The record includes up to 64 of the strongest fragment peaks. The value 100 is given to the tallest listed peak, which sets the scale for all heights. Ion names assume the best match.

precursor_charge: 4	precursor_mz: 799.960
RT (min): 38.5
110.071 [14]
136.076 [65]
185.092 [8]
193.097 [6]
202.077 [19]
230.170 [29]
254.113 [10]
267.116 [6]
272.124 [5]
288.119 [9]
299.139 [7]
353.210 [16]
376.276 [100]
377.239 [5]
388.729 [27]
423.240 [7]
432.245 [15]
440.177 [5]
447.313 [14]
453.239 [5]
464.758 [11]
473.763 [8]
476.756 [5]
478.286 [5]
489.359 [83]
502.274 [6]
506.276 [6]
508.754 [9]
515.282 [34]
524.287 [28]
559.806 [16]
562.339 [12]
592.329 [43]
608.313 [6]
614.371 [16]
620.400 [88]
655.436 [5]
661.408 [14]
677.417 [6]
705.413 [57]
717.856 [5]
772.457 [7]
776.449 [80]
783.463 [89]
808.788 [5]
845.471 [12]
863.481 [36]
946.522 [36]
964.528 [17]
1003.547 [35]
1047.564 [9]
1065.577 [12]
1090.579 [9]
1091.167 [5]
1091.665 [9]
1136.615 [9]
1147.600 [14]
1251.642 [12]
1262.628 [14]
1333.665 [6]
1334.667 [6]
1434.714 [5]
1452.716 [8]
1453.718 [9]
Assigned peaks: [(376.276, "y1 +K(tmt)"), (447.313, "y2 +A"), (562.339, "y3 +D"), (661.408, "y4 +V"), (1091.167, "y16^2+"), (508.754, "b7^2+"), (110.071, "imm(H)"), (230.170, "intact tag"), (1091.665, "y16^2+ M+1")]
First choice: (tmt)-M(ox)VSTSHQPTVK(tmt)PVISLQDIVDAK(tmt) - 60%
Neutral mass: 3195.811 Da

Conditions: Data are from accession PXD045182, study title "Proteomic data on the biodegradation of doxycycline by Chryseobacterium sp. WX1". The sample analysed here came from Chryseobacterium sp. P567. Experimental condition: strain: WX1; material: cells; time: 24 h; medium: doxycycline degradation medium. Proteolysis was carried out with trypsin. MS instrument: Orbitrap Exploris 480 | fragmentation: HCD.